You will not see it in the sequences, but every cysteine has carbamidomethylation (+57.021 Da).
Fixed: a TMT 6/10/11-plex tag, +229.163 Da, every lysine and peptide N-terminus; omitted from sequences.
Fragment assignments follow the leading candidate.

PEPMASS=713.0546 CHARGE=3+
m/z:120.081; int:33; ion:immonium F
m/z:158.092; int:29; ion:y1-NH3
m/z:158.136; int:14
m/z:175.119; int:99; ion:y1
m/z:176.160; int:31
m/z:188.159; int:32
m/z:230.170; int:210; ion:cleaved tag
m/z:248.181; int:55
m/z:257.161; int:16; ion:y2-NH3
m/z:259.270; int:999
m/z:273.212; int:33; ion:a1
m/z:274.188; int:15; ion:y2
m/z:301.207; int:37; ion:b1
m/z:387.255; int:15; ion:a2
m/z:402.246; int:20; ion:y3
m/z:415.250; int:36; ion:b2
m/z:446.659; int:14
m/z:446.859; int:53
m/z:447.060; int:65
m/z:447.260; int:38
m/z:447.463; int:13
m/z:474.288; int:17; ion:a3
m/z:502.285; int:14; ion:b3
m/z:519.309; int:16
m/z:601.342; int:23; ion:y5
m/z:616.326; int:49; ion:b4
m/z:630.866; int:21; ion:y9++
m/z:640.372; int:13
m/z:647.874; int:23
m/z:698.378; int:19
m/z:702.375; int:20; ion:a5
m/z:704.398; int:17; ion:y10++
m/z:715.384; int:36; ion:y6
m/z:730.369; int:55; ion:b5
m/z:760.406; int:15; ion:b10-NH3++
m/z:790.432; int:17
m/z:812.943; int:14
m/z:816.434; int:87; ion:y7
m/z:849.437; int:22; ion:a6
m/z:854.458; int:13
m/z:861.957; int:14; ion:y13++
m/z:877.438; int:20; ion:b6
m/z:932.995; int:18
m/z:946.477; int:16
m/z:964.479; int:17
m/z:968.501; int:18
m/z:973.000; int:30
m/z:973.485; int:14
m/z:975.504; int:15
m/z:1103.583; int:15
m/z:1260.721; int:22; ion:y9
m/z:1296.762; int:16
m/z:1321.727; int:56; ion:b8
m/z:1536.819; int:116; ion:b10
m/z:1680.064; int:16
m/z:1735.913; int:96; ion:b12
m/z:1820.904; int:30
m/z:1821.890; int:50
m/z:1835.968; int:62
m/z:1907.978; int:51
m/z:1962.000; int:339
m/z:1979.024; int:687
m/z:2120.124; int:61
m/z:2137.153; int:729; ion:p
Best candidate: ANSNNFSKTNAQQVR
Match probability: 99%
Other contenders: none in contention
Modified residues: only the fixed ones; Elemental formula: C84[13C]8H151N27[15N]2O29; Theoretical neutral mass: 2136.1442 Da; Intensity explained: 41%; Backbone bonds with an ion: 12 of 14; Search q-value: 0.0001; Source protein: Small, acid-soluble spore protein gamma-type (sspE, P07784); Residues: 2-16; Measured neutral mass: 2136.142 Da; Residues the ladder does not order: S7-K8, A11-Q12

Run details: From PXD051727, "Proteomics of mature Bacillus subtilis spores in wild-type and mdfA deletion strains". Sampled organism(s): Bacillus subtilis PY79. Proteolysis: trypsin. These spectra were measured on Orbitrap Fusion.